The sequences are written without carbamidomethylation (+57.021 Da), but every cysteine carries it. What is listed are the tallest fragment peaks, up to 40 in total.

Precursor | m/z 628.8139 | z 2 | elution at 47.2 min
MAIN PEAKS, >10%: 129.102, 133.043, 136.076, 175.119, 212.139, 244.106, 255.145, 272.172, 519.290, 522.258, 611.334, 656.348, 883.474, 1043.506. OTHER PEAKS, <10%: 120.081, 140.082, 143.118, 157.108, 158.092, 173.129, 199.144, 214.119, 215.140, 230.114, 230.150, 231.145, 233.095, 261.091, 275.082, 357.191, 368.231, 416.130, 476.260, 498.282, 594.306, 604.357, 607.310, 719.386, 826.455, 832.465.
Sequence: [Carbamyl]-GLCGGIHSGLSR, 80%
Ions assigned: imm(C(cam)) = 133.04, y1-H2O = 157.11, y1-NH3 = 158.09, y1 = 175.12, b2 = 214.12, int. CGG = 275.08, y5 = 519.29, y10 2+ = 522.26, y6 = 656.35, y8 = 826.46, y9 = 883.47, y10 = 1043.51

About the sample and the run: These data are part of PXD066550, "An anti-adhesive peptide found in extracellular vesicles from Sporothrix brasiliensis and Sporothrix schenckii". This one is from Sporothrix sp. Proteolytic enzyme: trypsin. Tandem mass spectra were obtained on Orbitrap Exploris 480 by means of HCD fragmentation.